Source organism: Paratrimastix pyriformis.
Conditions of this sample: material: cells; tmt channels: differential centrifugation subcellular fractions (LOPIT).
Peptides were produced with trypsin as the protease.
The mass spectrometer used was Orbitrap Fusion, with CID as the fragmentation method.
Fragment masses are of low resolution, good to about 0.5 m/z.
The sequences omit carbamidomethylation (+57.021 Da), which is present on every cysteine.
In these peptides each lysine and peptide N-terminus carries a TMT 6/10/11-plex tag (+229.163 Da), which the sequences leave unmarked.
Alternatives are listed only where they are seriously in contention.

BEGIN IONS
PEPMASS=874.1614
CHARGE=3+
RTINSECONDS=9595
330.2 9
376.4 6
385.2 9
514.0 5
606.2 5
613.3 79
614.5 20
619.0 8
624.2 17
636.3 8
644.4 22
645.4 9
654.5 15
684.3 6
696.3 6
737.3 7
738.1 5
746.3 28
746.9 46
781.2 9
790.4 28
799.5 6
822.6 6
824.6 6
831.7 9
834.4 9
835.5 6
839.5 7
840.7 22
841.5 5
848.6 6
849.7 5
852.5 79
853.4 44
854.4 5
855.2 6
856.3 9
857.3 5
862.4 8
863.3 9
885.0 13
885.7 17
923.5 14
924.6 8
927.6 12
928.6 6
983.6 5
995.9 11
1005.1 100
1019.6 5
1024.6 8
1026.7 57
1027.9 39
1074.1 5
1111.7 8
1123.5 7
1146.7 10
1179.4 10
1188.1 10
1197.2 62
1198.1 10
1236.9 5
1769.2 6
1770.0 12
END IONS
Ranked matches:
1. LTTVPSVVPIATTSTAPAAPGETPL, probability 99%
Molecular formula: C115[13C]4H199N26[15N]O38
Share of listed intensity explained: 65%
Cleavages seen: 13 of 24
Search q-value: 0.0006
Protein match: Ankyrin repeat protein (PAPYR_10338, A0ABQ8U654)
Location: 1254-1278
Cleavage: one end was not made by the enzyme
Assignments:
y3	330.2
b8^2+	514.0
y6	613.3
y6 isotope	614.5
b10^2+	619.0
b4	644.4
b4 isotope	645.4
b11^2+	654.5
y7	684.3
y8-H2O	737.3
y9-H2O	834.4
b15-H2O^2+	840.7
y9	852.5
y9 isotope	853.4
b16^2+	885.0
y10	923.5
y10 isotope	924.6
b7	927.6
b7 isotope	928.6
b19^2+	1005.1
y11	1024.6
b8	1026.7
b8 isotope	1027.9
y12	1111.7
b23^2+	1197.2
b10	1236.9
b16	1769.2